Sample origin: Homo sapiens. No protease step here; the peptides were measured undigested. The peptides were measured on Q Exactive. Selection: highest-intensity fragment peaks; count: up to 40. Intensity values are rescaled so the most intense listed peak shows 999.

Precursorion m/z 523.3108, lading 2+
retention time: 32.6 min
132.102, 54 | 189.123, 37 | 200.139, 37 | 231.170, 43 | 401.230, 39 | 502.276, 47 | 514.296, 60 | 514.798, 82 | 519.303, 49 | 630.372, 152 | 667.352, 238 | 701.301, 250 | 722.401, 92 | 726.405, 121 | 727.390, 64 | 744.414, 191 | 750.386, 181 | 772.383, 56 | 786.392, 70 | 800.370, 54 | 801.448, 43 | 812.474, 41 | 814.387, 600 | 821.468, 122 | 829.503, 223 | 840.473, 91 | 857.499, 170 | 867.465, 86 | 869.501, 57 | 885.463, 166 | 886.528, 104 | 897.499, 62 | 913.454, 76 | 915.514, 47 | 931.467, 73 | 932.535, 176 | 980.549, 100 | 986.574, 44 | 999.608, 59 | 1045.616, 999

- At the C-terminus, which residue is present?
  L/I = leucine or isoleucine.

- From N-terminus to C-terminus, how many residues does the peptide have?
  9 residues in total.

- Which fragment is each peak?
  [(132.102, "y1 +L"), (189.123, "y2 +G"), (401.230, "b3 +RPF"), (502.276, "b4 +T"), (630.372, "b5 +K"), (744.414, "b6 +N"), (857.499, "b7 +L"), (726.405, "b6-18"), (727.390, "b6-17"), (840.473, "b7-17"), (897.499, "b8-17"), (829.503, "a7"), (514.798, "prec-17^2+"), (1045.616, "prec")]

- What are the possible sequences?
  - RPFTKNLGL, 99%

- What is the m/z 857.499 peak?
  The annotation at m/z 857.499 is b7, which stands for the first 7 residues (RPFTKNL), charge 1+.

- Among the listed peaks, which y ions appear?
  y1 and y2.

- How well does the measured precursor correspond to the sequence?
  Theoretical m/z 523.3113; mass error -0.9 ppm.